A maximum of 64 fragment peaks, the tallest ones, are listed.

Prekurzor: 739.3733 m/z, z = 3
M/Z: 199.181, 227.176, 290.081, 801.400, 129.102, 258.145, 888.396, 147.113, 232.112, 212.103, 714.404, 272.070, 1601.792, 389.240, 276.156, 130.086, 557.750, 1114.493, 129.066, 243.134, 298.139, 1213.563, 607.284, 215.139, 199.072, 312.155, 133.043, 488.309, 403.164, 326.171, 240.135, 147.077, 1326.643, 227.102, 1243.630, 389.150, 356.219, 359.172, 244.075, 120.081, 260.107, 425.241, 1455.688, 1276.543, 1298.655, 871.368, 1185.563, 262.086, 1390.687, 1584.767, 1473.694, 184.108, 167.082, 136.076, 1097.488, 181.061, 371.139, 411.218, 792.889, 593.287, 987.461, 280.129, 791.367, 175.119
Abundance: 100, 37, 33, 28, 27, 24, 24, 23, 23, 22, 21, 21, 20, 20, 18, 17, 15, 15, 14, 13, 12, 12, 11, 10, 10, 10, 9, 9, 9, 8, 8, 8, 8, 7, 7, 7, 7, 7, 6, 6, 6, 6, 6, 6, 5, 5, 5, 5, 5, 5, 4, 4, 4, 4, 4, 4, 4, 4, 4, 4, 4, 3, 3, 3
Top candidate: IIEC[+57.0215]VPNFSNGRDPEVLEK (99%)
Modified residues: carbamidomethylation on C4; Monoisotopic mass: 2215.0943 Da; Error: +1.7 ppm; Share of listed intensity explained: 73%; Backbone bonds with an ion: 10 of 18; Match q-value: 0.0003; From protein: glutamate formimidoyltransferase (TDE_0296, Q73QZ7); Location: 5-23; Species: Treponema denticola
Identified fragments: 120.081 -> F immonium, 129.102 -> y1-18, 130.086 -> y1-17, 133.043 -> C(cam) immonium, 147.113 -> y1, 184.108 -> internal PN-28, 199.181 -> a2, 212.103 -> internal PN, 215.139 -> internal IE-28, 227.102 -> internal PE, 227.176 -> b2, 232.112 -> internal C[+57.0215]V-28, 243.134 -> internal IE, 258.145 -> y2-18, 260.107 -> internal C[+57.0215]V, 262.086 -> internal EC[+57.0215]-28, 272.070 -> internal EC[+57.0215]-18, 276.156 -> y2, 290.081 -> internal EC[+57.0215], 326.171 -> internal PEV, 356.219 -> b3, 359.172 -> internal PNF, 371.139 -> internal EC[+57.0215]V-18, 389.150 -> internal EC[+57.0215]V, 389.240 -> y3, 403.164 -> internal IEC[+57.0215], 488.309 -> y4, 714.404 -> y6, 792.889 -> y14-17^2+, 801.400 -> y14^2+, 1213.563 -> b11-18, 1243.630 -> y11, 1390.687 -> y12, 1584.767 -> y14-17, 1601.792 -> y14

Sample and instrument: Organism: Treponema denticola ATCC 35405. Label-free proteomics of Treponema denticola outer membrane vesicles and cellular fractions to localise outer membrane proteins and lipoproteins. Whole cell samples are compared with other fractions across replicates. Recorded for this sample: strain: ATCC 35405. Proteolysis: trypsin. Mass spectrometer: Q Exactive. Fragmentation method: HCD.